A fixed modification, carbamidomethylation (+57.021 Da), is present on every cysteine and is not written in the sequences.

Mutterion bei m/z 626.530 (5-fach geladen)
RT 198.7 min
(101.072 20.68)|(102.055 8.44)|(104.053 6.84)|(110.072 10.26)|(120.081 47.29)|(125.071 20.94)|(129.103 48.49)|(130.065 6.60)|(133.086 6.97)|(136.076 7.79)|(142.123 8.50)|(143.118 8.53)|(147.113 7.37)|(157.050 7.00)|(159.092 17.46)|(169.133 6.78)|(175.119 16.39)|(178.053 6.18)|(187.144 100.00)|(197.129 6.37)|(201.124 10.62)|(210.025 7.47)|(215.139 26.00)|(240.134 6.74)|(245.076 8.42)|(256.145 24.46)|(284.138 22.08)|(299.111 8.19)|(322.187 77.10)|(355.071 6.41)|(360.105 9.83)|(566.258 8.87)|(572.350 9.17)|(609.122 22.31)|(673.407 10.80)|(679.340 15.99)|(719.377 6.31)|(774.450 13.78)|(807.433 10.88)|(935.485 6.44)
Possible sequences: {"TIPWLEDRVPQKTIQEMQQKLEDFR": "good, 90%"}
PTMs: none
Molecular formula: C139H222N38O42S
Cleavages seen: 7 of 24
Species: Homo sapiens
Observed mass: 3127.614 Da
Order not shown by the fragments: T1-I2, P3-Q18, E22-D23
Fragment matches: 187.144 a2, 322.187 y2, 120.081 immonium F, 215.139 b2, 256.145 PW-CO internal, 284.138 PW internal, 101.072 immonium Q, 159.092 immonium W, 175.119 y1, 679.340 y5, 807.433 y6, 566.258 y4, 102.055 immonium E, 245.076 ED internal, 104.053 immonium M, 935.485 y7, 197.129 b2-H2O

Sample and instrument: Organism(s): Homo sapiens. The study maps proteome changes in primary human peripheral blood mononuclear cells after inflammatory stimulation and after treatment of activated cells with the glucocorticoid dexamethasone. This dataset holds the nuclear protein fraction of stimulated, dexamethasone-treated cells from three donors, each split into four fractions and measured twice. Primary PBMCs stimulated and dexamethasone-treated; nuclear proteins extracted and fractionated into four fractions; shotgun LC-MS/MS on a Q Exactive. Recorded for this sample: material: peripheral blood mononuclear cells; treatment: inflammatory stimulation plus dexamethasone; extract: nuclear proteins; method: Q Exactive LC-MS/MS. enzyme=trypsin. Peptides were fragmented with HCD.